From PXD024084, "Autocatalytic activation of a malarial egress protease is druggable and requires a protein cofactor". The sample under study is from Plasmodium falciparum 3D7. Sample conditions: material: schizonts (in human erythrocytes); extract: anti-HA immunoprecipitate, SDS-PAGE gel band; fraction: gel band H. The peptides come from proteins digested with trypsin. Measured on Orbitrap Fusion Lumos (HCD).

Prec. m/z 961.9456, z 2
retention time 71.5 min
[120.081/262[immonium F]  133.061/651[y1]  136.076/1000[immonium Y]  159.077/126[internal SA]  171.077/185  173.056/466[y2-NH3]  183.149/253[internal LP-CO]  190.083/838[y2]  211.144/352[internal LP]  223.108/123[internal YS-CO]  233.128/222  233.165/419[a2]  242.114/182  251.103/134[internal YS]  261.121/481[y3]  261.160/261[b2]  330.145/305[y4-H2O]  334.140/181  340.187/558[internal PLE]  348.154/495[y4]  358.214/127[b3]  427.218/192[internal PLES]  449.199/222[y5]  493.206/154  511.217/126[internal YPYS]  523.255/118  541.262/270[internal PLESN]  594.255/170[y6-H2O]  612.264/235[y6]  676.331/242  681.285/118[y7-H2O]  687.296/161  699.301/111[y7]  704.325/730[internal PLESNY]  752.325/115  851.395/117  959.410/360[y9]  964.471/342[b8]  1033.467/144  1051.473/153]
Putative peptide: FLPLESNYPYSYTSAGN
Confidence: 99%
PTMs: none
Calculated mass: 1921.8734 Da
Precursor mass error: +1.7 ppm
Backbone bonds with an ion: 10 of 16
Source protein: Serine-repeat antigen protein 6 (SERA6, Q9TY96)
Organism: Plasmodium falciparum
Termini: one end was not made by the enzyme
Order not fixed by the main ion series: F1-L2, L4-Y8, P9-Y10